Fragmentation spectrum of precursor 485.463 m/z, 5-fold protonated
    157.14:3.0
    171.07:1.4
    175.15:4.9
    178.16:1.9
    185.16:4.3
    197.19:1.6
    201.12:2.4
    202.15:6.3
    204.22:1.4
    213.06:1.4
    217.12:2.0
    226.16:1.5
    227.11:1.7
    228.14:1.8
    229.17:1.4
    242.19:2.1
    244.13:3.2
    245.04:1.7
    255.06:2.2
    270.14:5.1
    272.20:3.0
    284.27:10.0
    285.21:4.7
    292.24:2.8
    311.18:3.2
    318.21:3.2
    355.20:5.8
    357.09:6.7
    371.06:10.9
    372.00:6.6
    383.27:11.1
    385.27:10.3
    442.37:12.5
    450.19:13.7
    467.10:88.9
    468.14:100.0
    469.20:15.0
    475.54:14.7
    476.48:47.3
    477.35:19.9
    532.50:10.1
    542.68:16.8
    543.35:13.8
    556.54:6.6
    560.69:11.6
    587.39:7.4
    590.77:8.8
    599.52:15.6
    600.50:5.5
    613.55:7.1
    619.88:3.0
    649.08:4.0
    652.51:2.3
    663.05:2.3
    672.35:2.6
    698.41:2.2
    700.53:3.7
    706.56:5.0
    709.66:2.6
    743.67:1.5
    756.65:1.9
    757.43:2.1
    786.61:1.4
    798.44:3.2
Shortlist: no reliable match

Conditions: Sample source (organism): Saccharomyces cerevisiae. Conditions of this sample: material: Snf2-GFP affinity purification; extract: GFP nanobody pull-down, in-gel trypsin digest. Proteolysis was carried out with trypsin. Instrument: Orbitrap Fusion. Fragment masses are of low resolution, good to about 0.5 m/z.